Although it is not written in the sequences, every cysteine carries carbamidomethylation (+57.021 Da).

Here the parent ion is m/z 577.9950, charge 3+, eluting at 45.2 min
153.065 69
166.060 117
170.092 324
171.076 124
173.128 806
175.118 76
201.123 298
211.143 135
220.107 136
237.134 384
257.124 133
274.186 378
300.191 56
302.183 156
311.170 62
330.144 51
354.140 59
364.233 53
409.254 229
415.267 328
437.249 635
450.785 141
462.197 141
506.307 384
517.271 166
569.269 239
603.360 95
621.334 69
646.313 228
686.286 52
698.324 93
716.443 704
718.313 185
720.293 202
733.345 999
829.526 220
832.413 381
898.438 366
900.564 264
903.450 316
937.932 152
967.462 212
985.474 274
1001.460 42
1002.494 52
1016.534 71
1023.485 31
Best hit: LHLAAPILAVSEQDVR
Confidence: 0.99
Next best: nothing close
Modifications: none
Chemical formula: C77H130N22O23
Theoretical neutral mass: 1730.9679 Da
Share of listed intensity explained: 48%
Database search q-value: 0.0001
Neutral mass: 1730.963 Da
Residues whose order the peaks leave open: L1-L3, Q13-D14
Peaks accounted for:
* 175.118 = y1
* 211.143 = int. PI
* 274.186 = y2
* 302.183 = b6(2+)
* 364.233 = b3
* 415.267 = b8(2+)
* 450.785 = b9(2+)
* 506.307 = b5
* 517.271 = y4
* 603.360 = b6
* 646.313 = y5
* 716.443 = b7
* 733.345 = y6
* 829.526 = b8
* 832.413 = y7
* 900.564 = b9
* 903.450 = y8
* 1016.534 = y9

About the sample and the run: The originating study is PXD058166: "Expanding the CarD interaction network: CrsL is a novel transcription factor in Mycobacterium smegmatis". The sample analysed here came from Mycolicibacterium smegmatis. Experimental condition: material: cells; genotype: ApeB-FLAG; treatment: anhydrotetracycline induction; dose: 10 ng/mL anhydrotetracycline; time: stationary phase (24 h); medium: Middlebrook 7H9 with 0.2% glycerol and 0.05% Tween 80; extract: anti-FLAG immunoprecipitation eluate. Digestion protease: trypsin. MS2 spectra: HCD, acquired on Orbitrap Fusion Lumos.